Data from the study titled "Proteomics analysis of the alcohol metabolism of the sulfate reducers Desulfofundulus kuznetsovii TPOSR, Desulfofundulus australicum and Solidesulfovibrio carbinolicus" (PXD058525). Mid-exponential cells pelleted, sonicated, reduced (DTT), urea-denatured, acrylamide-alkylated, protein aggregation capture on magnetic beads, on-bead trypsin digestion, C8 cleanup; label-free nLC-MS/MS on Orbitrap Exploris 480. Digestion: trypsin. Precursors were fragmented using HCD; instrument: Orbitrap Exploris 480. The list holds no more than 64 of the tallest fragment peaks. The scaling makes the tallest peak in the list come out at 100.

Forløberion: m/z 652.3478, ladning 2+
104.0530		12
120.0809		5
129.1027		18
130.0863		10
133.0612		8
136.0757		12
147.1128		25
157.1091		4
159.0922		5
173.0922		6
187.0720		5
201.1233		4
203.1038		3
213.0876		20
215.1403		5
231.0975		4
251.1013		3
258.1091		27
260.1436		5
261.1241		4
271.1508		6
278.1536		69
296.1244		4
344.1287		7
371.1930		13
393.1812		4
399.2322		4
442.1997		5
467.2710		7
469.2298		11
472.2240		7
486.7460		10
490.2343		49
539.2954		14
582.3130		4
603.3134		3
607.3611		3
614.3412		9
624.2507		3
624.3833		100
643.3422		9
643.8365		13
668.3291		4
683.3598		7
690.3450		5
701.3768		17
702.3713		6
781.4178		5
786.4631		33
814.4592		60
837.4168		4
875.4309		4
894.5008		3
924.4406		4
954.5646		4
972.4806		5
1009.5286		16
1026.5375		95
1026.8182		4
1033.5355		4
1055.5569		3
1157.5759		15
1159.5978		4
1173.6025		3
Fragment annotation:
1026.5375,b9
278.1536,y2
814.4592,b7
490.2343,y4
786.4631,a7
147.1128,y1
213.0876,PD internal
129.1027,y1-H2O
701.3768,b6
1157.5759,b10
643.8365,precursor-NH3++
104.0530,imm M
130.0863,y1-NH3
614.3412,b5
643.3422,precursor-H2O++
683.3598,b6-H2O
344.1287,PDM internal
472.2240,y4-H2O
467.2710,b4
271.1508,b2
260.1436,y2-H2O
120.0809,imm F
690.3450,y6
837.4168,y7
393.1812,y3
201.1233,SL internal
261.1241,y2-NH3
1033.5355,y9
603.3134,y5
Peptide call: RNPVFSLPDMK
Probability correct: 0.99
Theoretical neutral mass: 1302.6754 Da
Explained intensity: 62%
Backbone bonds with an ion: 8 of 10
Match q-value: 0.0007
Precursor neutral mass: 1302.681 Da
Cleavage: one end was not made by the enzyme
Residues the ladder does not order: R1-N2, P3-V4